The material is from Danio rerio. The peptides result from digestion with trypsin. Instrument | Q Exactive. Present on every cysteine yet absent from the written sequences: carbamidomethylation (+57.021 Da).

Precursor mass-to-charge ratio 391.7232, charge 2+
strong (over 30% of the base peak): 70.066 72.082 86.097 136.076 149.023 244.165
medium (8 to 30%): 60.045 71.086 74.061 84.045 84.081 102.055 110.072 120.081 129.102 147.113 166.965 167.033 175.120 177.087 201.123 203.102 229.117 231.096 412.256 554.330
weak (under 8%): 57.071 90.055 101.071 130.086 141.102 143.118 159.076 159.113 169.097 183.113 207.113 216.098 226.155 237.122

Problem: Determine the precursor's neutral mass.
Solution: Computed: 781.432 Da. Method: (m/z − 1.00728) × 2.

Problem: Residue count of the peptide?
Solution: The peptide is 8 residues long.

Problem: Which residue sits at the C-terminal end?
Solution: Lysine, symbol K.

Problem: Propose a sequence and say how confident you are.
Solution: VEAAPAPK - secure

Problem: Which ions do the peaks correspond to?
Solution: imm V (72.082); imm P (70.066); y2 (244.165); a2 (201.123); y1-H2O (129.102); imm K-NH3 (84.081); imm E-H2O (84.045); y4 (412.256); imm E (102.055); b2 (229.117); y6 (554.330); y1 (147.113); y1-NH3 (130.086); y2-H2O (226.155)

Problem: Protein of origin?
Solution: Nascent polypeptide-associated complex subunit alpha isoform X1 (naca, A0AC58IIH6), residues 778 to 785.

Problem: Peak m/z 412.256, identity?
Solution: m/z 412.256, ion y4, the last 4 residues (PAPK), charge 1+.